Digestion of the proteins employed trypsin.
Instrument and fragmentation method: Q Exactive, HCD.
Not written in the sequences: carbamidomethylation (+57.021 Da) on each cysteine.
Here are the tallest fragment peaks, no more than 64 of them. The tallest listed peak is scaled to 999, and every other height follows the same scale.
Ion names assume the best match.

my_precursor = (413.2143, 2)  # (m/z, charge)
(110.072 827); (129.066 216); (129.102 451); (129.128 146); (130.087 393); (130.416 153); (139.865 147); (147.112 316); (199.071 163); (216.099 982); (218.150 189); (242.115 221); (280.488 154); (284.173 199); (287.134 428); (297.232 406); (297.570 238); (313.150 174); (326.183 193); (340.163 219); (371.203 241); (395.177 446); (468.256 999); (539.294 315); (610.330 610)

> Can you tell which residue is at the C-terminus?
K = lysine.

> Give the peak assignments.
{"y1": 147.112, "y2": 284.173, "y3": 371.203, "y4": 468.256, "y5": 539.294, "y6": 610.330, "b2": 216.099, "b3": 287.134, "b7^2+": 340.163, "y1-H2O": 129.102, "y1-NH3": 130.087, "b2-NH3": 199.071, "Imm-H": 110.072}

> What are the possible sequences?
TNAAPSHK
ID confidence: near certain, 99%

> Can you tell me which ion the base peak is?
m/z 468.256 represents y4, namely the last 4 residues (PSHK), charge 1+.

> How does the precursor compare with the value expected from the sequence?
The calculated m/z is 413.2143, so the error is 0.0 ppm.